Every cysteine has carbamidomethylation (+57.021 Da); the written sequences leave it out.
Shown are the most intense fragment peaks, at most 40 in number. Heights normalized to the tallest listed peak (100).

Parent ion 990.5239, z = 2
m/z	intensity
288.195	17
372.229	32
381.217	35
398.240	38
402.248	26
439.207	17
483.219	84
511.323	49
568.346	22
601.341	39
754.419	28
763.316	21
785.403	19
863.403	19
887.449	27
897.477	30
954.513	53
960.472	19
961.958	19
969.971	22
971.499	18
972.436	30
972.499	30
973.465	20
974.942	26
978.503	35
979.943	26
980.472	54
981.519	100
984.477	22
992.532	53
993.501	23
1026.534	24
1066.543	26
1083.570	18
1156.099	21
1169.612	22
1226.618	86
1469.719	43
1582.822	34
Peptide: QIGVIGWGSQGPAQAQNLR
Posterior probability: 0.99
Modifications: none
Monoisotopic mass: 1979.0337 Da
Precursor mass error: -0.2 ppm
Bond coverage: 9 of 18
Protein match: Ketol-acid reductoisomerase, chloroplastic (At3g58610, Q05758)
Location: 121-139
Organism: Arabidopsis thaliana
Neutral mass: 1979.033 Da
Ions assigned:
288.195	17	n/a
372.229	32	n/a
381.217	35	b4-NH3
398.240	38	b4
402.248	26	y3
439.207	17	n/a
483.219	84	n/a
511.323	49	b5
568.346	22	b6
601.341	39	y5
754.419	28	b7
763.316	21	n/a
785.403	19	n/a
863.403	19	n/a
887.449	27	n/a
897.477	30	y8
954.513	53	y9
960.472	19	n/a
961.958	19	n/a
969.971	22	n/a
971.499	18	n/a
972.436	30	n/a
972.499	30	n/a
973.465	20	n/a
974.942	26	n/a
978.503	35	n/a
979.943	26	n/a
980.472	54	n/a
981.519	100	p-H2O(2+)
984.477	22	n/a
992.532	53	n/a
993.501	23	n/a
1026.534	24	b10
1066.543	26	b11-NH3
1083.570	18	b11
1156.099	21	n/a
1169.612	22	y11
1226.618	86	y12
1469.719	43	y14
1582.822	34	y15

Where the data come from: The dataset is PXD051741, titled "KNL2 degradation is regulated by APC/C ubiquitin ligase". organism=Arabidopsis thaliana. Conditions of this sample: extract: IgG bead affinity purification, in-gel tryptic digest. enzyme=trypsin. Acquired on maXis.